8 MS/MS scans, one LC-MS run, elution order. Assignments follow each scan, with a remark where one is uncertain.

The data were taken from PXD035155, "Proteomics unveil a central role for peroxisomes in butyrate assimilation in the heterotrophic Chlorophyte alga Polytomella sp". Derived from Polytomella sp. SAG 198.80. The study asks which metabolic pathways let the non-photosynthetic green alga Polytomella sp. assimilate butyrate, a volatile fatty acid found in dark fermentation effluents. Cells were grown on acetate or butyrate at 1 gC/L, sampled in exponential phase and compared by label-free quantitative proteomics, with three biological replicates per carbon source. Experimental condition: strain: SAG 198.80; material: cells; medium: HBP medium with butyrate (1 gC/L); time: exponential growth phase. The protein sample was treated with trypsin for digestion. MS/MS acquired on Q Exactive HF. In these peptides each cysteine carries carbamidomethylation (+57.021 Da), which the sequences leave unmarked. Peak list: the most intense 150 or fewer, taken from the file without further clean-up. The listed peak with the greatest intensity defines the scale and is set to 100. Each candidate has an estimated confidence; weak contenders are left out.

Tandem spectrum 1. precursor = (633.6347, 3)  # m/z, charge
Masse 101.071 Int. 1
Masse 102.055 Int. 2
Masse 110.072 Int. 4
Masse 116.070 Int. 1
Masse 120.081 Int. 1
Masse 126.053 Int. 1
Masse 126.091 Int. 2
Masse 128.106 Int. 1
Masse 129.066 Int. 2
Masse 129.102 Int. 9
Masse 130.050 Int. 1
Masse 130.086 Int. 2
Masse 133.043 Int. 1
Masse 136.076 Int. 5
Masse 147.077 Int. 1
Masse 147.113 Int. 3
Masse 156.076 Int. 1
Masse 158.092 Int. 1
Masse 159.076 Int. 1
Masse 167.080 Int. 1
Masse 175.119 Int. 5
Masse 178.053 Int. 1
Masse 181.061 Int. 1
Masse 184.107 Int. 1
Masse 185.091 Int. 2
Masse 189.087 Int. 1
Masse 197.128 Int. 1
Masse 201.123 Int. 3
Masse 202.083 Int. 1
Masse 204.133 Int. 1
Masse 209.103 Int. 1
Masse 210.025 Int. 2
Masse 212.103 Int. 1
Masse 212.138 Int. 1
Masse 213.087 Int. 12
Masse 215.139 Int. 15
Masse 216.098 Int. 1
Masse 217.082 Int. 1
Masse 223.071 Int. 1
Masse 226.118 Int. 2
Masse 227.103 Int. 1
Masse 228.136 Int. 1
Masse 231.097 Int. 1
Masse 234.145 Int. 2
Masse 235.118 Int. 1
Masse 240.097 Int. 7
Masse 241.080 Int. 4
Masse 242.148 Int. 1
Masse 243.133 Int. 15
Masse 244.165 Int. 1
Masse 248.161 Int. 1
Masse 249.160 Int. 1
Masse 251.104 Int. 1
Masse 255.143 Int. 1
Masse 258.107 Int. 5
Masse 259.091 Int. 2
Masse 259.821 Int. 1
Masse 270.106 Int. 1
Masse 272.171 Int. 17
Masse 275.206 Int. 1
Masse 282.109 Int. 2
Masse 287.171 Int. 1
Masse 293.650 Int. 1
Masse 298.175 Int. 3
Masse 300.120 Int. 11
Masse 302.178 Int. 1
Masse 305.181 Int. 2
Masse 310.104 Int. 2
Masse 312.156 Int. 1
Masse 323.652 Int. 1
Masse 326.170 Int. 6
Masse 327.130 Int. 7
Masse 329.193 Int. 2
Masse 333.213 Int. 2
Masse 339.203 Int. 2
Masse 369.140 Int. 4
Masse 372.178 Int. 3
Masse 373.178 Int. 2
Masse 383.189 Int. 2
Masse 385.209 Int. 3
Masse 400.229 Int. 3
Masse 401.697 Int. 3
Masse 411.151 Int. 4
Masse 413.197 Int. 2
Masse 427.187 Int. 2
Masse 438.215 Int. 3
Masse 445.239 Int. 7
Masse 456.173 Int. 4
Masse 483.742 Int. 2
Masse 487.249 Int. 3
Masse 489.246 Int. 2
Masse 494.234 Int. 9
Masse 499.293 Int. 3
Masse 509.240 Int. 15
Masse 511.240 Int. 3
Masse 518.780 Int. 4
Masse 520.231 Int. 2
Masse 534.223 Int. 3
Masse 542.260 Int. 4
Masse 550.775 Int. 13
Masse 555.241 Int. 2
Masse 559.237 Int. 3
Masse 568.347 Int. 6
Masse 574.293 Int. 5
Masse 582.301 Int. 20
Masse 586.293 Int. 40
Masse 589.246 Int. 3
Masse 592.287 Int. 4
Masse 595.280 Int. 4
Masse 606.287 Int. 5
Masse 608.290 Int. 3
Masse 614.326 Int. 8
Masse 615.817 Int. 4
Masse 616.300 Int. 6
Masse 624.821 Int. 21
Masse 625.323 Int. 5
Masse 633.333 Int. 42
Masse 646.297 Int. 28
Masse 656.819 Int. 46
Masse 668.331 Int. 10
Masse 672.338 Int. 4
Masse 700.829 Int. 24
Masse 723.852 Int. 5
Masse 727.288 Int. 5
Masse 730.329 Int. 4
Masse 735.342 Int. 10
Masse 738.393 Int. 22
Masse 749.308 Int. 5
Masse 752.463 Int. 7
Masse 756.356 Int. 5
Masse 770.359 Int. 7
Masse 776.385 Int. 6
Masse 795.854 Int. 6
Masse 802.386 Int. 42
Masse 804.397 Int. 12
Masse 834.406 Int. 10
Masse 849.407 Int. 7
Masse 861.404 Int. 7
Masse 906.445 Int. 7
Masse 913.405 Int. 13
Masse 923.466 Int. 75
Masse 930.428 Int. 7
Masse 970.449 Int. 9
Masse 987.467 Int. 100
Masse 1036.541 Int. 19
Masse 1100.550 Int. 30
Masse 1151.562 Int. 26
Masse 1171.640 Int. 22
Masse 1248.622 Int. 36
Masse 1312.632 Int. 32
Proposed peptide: IEEQSPDIGQGVHGM[Oxidation]GTK (confidence 0.99)
Matched peaks:
147.113,y1
248.161,y2
305.181,y3
509.240,y5
646.297,y6
323.652,y6^2
802.386,y8
401.697,y8^2
987.467,y10
494.234,y10^2
1100.550,y11
550.775,y11^2
608.290,y12^2
1312.632,y13
656.819,y13^2
243.133,b2
372.178,b3
129.102,y1-H2O
130.086,y1-NH3
116.070,y2-NH3^2
287.171,y3-H2O
445.239,y5-CH4SO
582.301,y6-CH4SO
738.393,y8-CH4SO
923.466,y10-CH4SO
970.449,y10-NH3
518.780,y11-CH4SO^2
542.260,y11-NH3^2
624.821,y13-CH4SO^2
215.139,a2
282.109,int(SPD-H2O)
300.120,int(SPD)
326.170,int(PDI)
383.189,int(PDIG)
101.071,Imm-Q
102.055,Imm-E
110.072,Imm-H
373.178,b3+i
625.323,y13-CH4SO^2+i

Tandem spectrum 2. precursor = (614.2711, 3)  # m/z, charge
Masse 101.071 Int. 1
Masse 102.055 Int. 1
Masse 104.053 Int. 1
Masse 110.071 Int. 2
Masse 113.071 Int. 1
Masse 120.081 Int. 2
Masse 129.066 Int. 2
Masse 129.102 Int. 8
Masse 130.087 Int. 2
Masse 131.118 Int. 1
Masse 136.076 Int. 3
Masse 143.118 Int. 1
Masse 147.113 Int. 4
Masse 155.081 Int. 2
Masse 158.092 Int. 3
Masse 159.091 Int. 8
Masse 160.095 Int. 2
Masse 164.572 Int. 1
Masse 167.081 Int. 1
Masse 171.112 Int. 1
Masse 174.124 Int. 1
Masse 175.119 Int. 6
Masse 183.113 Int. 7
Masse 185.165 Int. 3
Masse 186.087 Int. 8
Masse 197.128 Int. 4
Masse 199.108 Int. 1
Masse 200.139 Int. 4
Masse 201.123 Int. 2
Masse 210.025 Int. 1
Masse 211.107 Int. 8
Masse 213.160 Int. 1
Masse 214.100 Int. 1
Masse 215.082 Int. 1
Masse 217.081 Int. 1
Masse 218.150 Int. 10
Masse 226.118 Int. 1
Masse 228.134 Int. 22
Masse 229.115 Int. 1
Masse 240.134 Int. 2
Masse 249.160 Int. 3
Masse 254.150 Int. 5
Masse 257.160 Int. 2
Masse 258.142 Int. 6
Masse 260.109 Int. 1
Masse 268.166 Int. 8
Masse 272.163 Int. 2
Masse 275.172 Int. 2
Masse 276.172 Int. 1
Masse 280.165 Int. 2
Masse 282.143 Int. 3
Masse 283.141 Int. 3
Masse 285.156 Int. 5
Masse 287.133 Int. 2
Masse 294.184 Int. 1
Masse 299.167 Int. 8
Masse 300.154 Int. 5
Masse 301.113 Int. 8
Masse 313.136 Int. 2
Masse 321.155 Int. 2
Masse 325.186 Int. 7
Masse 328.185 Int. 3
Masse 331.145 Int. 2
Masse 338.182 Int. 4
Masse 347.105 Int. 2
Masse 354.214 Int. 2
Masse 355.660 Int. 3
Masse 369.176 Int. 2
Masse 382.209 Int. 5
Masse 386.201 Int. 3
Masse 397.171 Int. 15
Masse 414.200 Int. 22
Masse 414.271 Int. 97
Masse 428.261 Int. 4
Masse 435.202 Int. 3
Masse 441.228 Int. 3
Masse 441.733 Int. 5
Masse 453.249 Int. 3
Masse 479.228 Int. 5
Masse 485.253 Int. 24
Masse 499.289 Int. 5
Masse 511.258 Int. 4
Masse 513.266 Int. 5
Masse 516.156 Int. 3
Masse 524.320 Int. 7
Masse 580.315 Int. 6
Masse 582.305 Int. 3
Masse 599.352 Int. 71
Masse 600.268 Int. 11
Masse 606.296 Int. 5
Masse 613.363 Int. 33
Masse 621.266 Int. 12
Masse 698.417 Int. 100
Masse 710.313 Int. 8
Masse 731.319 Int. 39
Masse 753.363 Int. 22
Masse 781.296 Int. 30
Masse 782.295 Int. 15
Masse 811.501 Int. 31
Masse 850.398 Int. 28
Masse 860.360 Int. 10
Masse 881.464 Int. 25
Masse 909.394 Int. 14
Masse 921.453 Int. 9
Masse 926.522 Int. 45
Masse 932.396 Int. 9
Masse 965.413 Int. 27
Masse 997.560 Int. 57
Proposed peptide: AGAPTHSATDAEMDFYR as its M+1 isotope (confidence 0.90)
Matched peaks:
175.119,y1
338.182,y2
485.253,y3
731.319,y5
860.360,y6
129.066,b2
158.092,y1-NH3
321.155,y2-NH3
101.071,a2
102.055,Imm-E
104.053,Imm-M
110.071,Imm-H
120.081,Imm-F
136.076,Imm-Y

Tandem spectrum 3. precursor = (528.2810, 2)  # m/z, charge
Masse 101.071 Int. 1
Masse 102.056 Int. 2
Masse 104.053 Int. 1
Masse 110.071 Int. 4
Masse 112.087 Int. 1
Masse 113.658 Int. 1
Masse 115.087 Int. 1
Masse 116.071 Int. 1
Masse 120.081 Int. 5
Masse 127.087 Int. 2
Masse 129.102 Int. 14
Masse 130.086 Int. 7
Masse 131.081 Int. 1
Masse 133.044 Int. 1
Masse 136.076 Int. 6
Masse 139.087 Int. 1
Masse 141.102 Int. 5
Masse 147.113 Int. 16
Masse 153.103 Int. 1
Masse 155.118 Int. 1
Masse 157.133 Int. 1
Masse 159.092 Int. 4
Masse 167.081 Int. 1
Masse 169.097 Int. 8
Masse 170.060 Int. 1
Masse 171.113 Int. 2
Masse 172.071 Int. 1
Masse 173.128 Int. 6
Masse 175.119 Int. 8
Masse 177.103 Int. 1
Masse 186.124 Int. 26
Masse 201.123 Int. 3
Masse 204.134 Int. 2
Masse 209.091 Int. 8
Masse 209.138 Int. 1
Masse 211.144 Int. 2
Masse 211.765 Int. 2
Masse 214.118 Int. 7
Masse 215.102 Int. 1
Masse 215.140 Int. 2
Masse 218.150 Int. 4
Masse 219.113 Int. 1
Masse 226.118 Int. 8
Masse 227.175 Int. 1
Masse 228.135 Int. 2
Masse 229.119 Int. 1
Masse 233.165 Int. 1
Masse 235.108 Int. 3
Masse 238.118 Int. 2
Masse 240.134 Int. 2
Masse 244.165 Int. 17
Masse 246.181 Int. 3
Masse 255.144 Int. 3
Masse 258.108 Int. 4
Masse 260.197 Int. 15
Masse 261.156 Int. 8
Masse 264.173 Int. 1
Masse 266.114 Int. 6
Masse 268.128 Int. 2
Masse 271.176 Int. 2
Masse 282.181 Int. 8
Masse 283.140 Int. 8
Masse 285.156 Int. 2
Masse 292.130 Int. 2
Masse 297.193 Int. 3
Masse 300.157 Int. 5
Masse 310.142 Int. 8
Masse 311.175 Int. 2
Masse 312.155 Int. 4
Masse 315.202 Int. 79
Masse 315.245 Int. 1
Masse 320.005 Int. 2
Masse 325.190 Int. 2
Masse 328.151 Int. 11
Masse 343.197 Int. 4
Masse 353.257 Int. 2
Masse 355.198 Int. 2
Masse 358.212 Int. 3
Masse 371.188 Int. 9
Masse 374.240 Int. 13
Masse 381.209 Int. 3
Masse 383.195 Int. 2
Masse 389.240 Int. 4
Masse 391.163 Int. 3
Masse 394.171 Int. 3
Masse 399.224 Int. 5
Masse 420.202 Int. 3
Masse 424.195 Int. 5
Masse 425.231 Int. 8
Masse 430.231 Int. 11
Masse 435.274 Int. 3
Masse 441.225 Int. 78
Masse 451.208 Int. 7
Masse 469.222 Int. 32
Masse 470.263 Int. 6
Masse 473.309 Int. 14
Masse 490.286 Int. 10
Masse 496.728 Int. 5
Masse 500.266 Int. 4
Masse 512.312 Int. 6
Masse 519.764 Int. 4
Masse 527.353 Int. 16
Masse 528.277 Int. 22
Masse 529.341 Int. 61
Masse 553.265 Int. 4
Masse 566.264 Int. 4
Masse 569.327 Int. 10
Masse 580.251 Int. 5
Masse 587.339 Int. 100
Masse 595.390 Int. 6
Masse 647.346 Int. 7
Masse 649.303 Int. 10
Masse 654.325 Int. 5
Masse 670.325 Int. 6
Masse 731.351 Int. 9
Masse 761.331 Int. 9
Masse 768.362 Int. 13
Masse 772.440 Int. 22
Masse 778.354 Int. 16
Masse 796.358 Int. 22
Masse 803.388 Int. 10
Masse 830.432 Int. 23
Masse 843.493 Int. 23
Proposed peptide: KN[Ammonia-loss]GWPTELK (confidence 0.75) / something unlisted (confidence 0.25)
Matched peaks:
147.113,y1
260.197,y2
389.240,y3
490.286,y4
587.339,y5
830.432,y7
226.118,b2
283.140,b3
469.222,b4
566.264,b5
796.358,b7
129.102,y1-H2O
130.086,y1-NH3
569.327,y5-H2O
209.091,b2-NH3
266.114,b3-NH3
451.208,b4-H2O
649.303,b6-H2O
778.354,b7-H2O
255.144,a3
441.225,a4
768.362,a7
519.764,precursor-NH3^2
528.277,precursor^2
310.142,int(PTE-H2O)
328.151,int(PTE)
102.056,Imm-E
159.092,Imm-W

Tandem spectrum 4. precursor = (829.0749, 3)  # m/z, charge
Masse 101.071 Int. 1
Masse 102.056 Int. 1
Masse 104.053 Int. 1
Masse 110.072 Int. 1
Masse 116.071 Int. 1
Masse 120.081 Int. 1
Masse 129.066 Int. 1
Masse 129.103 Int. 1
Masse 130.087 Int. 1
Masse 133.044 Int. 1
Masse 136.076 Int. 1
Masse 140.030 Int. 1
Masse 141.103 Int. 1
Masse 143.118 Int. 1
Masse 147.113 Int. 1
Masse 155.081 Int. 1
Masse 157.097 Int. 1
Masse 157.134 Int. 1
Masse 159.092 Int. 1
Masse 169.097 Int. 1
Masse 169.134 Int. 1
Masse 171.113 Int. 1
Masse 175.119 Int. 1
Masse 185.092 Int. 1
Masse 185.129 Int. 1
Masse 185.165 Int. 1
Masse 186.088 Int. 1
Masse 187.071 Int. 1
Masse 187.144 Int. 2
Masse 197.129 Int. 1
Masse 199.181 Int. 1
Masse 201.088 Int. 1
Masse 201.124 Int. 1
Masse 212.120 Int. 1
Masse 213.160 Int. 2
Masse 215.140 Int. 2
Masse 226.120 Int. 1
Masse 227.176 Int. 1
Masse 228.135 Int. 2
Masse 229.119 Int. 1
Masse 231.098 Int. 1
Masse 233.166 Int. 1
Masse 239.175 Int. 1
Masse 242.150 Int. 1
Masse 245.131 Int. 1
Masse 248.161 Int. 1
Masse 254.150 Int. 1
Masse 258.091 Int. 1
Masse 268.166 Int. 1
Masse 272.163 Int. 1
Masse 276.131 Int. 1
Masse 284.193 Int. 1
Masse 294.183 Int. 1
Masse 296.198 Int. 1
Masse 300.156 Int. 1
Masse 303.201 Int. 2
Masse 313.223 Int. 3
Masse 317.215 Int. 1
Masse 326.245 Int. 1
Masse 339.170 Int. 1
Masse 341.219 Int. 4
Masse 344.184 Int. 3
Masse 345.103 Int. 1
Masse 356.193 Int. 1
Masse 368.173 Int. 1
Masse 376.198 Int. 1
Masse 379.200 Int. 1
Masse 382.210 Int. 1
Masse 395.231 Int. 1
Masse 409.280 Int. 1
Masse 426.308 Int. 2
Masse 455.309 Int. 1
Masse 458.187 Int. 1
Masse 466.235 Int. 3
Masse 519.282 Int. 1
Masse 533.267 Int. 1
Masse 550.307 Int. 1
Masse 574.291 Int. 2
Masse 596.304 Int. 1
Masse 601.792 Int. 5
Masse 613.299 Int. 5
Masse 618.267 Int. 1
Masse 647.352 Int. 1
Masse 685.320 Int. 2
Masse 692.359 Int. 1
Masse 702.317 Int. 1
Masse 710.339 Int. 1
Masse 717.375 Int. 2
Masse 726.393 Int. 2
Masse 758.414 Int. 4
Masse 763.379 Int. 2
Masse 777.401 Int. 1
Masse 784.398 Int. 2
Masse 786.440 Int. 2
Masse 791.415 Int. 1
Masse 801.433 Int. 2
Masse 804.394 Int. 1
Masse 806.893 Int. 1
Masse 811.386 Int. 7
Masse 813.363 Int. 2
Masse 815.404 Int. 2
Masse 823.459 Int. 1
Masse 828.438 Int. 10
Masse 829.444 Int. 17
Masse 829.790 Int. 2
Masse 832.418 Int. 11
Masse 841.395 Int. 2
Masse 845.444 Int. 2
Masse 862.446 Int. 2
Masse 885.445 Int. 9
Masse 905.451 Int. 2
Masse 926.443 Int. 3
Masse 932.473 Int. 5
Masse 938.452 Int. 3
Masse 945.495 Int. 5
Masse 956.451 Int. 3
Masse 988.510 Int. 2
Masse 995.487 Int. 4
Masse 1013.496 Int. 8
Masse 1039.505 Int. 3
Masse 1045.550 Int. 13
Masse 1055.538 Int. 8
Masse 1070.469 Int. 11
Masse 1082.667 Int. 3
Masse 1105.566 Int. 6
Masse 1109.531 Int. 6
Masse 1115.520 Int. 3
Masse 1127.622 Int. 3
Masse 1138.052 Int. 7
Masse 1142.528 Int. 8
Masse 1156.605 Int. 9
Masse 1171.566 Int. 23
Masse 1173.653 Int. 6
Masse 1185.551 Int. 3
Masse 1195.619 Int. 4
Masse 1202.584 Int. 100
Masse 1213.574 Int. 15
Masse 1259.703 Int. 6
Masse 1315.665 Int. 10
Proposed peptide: IVILNQAM[Oxidation]EDGLTNDDIFSMTK as its M+1 isotope (confidence 0.85) / something unlisted (confidence 0.15)
Matched peaks:
147.113,y1
248.161,y2
379.200,y3
466.235,y4
613.299,y5
726.393,y6
956.451,y8
1070.469,y9
213.160,b2
326.245,b3
129.103,y1-H2O
130.087,y1-NH3
116.071,y2-NH3^2
185.165,a2
101.071,Imm-Q
102.056,Imm-E
104.053,Imm-M
120.081,Imm-F

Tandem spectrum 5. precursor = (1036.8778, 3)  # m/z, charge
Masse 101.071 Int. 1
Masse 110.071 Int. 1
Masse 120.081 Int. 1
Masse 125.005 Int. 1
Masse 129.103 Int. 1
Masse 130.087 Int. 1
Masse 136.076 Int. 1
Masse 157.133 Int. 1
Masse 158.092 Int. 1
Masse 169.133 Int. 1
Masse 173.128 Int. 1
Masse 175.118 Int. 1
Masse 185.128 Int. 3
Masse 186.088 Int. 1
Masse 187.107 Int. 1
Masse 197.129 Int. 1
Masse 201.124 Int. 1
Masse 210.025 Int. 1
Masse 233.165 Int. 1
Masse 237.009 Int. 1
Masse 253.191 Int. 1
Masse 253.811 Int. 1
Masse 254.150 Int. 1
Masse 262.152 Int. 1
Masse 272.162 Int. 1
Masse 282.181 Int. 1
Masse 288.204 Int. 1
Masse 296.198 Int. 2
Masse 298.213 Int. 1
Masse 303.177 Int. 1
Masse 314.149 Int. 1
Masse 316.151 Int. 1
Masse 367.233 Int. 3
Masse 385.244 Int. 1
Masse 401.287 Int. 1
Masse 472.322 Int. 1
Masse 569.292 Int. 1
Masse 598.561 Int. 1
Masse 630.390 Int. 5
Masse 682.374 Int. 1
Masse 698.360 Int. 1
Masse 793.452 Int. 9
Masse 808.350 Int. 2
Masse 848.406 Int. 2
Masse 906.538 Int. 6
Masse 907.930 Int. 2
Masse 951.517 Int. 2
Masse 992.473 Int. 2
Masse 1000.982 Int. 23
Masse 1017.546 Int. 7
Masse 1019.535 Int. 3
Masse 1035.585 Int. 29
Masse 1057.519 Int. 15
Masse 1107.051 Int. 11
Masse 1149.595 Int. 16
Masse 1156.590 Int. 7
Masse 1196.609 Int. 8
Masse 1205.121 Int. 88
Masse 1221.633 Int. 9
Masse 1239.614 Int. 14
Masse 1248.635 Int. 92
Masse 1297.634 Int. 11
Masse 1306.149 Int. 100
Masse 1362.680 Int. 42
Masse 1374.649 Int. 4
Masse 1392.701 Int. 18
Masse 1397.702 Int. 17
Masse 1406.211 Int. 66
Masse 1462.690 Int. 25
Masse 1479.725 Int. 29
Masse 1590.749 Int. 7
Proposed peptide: no confident match

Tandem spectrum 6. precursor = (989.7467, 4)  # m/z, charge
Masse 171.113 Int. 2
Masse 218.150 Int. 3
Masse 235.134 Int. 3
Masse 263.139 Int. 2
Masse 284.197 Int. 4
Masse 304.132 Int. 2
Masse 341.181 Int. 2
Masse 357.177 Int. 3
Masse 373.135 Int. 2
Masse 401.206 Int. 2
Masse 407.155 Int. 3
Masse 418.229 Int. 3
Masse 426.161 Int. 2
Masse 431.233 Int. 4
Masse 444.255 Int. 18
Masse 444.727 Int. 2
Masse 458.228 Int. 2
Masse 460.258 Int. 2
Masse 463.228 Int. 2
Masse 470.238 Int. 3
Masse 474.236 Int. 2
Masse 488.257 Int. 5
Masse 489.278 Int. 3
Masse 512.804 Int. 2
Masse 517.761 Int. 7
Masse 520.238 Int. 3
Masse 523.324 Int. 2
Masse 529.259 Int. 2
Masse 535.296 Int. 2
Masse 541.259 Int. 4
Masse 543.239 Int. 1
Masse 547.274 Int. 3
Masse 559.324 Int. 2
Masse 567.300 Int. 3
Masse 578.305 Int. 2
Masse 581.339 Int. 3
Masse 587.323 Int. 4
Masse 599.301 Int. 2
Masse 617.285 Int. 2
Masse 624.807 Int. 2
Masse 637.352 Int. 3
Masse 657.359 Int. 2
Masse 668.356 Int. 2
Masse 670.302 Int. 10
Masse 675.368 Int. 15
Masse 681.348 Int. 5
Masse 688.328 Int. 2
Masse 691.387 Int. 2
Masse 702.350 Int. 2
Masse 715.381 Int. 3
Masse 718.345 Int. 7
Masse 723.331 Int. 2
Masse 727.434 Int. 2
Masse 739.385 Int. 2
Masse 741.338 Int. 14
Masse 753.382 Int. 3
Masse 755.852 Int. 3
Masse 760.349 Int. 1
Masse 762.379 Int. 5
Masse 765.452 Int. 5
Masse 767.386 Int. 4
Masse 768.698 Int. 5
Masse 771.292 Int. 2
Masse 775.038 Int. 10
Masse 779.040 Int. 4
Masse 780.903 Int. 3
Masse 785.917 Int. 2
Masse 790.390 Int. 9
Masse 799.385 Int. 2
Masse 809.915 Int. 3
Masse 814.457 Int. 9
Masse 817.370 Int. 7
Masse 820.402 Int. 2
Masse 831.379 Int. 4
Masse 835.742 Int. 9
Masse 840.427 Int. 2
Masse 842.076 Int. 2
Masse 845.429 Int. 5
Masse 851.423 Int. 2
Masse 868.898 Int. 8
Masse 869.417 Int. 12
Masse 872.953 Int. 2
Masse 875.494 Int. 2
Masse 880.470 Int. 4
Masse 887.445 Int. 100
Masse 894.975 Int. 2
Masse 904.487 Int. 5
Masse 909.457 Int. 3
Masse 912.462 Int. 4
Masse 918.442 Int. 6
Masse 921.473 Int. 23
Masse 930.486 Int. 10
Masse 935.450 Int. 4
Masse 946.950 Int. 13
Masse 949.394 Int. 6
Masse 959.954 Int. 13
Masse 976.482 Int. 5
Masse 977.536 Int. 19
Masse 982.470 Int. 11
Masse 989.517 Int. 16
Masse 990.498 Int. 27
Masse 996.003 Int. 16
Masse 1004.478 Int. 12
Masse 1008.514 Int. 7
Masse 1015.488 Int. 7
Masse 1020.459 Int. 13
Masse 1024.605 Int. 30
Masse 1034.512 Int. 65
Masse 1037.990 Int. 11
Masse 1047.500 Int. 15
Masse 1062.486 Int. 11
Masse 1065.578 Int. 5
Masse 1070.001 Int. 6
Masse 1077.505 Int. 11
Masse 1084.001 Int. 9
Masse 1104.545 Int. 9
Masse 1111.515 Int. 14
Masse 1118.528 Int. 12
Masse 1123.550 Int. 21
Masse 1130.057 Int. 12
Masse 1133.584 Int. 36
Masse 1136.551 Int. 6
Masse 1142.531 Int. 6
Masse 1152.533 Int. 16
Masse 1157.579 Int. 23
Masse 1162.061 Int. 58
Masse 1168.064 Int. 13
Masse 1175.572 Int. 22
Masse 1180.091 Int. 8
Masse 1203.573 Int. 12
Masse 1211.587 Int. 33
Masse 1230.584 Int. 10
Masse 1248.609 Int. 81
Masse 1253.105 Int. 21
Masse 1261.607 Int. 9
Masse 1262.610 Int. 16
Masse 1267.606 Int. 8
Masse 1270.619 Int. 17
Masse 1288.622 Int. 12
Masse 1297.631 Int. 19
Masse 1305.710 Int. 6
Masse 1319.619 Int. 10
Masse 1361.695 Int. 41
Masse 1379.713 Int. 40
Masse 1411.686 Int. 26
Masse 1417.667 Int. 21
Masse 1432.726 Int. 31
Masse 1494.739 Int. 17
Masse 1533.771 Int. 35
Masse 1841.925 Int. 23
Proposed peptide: VAIM[Oxidation]GVGGLGHLAIQFAHAMGCDVTAIDVFPDKEAEAK as its M+1 isotope (confidence 0.99)
Matched peaks:
218.150,y2
418.229,y4
547.274,y5
675.368,y6
790.390,y7
887.445,y8
1034.512,y9
517.761,y9^2
1133.584,y10
567.300,y10^2
1248.609,y11
624.807,y11^2
1361.695,y12
681.348,y12^2
1432.726,y13
1533.771,y14
767.386,y14^2
1084.001,y20^2
1152.533,y21^2
768.698,y21^3
1261.607,y23^2
1417.667,y26^2
1123.550,y32^3
1175.572,y34^3
171.113,b2
284.197,b3
431.233,b4
488.257,b5
587.323,b6
814.457,b9
1008.514,b11
1305.710,b14
894.975,b18^2
930.486,b19^2
996.003,b20^2
1104.545,b22^2
1162.061,b23^2
775.038,b23^3
1211.587,b24^2
1297.631,b26^2
1411.686,b28^2
1203.573,b35^3
401.206,y4-NH3
529.259,y5-H2O
657.359,y6-H2O
869.417,y8-H2O
1230.584,y11-H2O
470.238,b5-H2O
523.324,b6-CH4SO
1253.105,b25-H2O^2
1288.622,b26-H2O^2
460.258,a5
559.324,a6
304.132,int(M[Oxidation]GV)
341.181,int(PDK)
541.259,int(PDKEA)
670.302,int(PDKEAE)

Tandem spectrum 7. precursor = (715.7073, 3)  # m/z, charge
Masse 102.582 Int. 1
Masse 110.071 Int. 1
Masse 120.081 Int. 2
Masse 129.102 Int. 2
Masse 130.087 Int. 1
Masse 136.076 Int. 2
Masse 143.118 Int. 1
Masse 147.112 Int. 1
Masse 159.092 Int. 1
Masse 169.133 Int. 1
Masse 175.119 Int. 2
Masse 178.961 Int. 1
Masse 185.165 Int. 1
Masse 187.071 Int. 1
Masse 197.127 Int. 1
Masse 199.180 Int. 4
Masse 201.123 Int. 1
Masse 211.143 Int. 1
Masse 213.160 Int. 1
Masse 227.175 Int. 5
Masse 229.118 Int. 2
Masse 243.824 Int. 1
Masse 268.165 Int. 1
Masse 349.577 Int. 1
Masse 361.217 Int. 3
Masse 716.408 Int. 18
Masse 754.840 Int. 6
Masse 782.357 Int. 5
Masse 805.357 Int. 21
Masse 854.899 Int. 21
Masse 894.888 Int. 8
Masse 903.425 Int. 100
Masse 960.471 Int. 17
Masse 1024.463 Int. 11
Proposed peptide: LLLPVTSFLDAYQWDVSR, carrying a sodium ion in place of a proton (+21.982 Da) at an undetermined site (confidence 0.40) / something unlisted (confidence 0.60)
Matched peaks:
175.119,y1
361.217,y3
754.840,y12^2
805.357,y13^2
854.899,y14^2
903.425,y15^2
227.175,b2
199.180,a2
169.133,int(PV-CO)
197.127,int(PV)
201.123,int(VT)
211.143,int(LP)
120.081,Imm-F
136.076,Imm-Y
159.092,Imm-W

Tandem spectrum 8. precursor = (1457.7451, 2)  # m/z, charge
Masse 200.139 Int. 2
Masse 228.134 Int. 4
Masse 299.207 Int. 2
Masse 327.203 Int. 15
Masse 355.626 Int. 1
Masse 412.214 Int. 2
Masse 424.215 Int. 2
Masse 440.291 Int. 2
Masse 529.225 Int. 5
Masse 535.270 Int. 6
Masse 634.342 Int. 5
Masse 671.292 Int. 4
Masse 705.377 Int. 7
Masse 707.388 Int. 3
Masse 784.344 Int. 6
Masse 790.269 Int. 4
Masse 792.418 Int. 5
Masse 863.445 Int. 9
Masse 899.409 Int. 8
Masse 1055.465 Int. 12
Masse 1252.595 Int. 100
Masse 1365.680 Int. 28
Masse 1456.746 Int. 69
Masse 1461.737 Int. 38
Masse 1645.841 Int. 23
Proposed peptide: SPAPASSADAAEVLALASALNAAASAVSAETK as its M+2 isotope (confidence 0.90)
Matched peaks:
535.270,y5
634.342,y6
705.377,y7
792.418,y8
863.445,y9
1461.737,y16
1645.841,y18
424.215,b5
784.344,b9
1055.465,b12
228.134,a3
1456.746,precursor^2
529.225,int(PASSAD)